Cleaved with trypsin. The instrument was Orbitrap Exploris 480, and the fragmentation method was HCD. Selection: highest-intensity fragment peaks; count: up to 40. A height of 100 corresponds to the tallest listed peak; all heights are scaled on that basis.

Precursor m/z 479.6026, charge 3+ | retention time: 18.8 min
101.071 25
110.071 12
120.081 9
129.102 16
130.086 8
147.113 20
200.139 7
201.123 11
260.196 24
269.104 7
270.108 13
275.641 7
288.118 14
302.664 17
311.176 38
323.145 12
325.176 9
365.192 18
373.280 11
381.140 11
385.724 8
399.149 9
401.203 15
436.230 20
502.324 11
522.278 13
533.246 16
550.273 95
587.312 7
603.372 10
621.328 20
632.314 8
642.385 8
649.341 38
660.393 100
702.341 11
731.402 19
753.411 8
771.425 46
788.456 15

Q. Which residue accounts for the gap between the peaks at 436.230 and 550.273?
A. The residue mass of asparagine (N) is 114.043, which matches the gap of 114.043.

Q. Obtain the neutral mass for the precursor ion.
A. 1435.786 Da = 3 × (m/z − 1.00728).

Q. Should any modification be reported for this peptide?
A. None to report.

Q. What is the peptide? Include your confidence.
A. NLHANVQGTEILK
Estimated confidence: 99%

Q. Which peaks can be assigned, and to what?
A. 147.113 is y1 +K, 260.196 is y2 +L, 373.280 is y3 +I, 502.324 is y4 +E, 603.372 is y5 +T, 660.393 is y6 +G, 788.456 is y7 +Q, 365.192 is b3 +NLH, 436.230 is b4 +A, 550.273 is b5 +N, 275.641 is b5 2+, 649.341 is b6 +V, 325.176 is b6 2+, 129.102 is y1-H2O, 130.086 is y1-NH3, 642.385 is y6-H2O, 771.425 is y7-NH3, 385.724 is y7-H2O 2+, 533.246 is b5-NH3, 632.314 is b6-NH3, 200.139 is a2, 522.278 is a5, 270.108 is GTE-H2O internal, 288.118 is GTE internal, 323.145 is HAN internal, 401.203 is GTEI internal, 101.071 is Imm-Q, 110.071 is Imm-H

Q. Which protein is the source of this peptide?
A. FeS assembly ATPase SufC (Amuc_0487, B2UNV5), residues 7 to 19.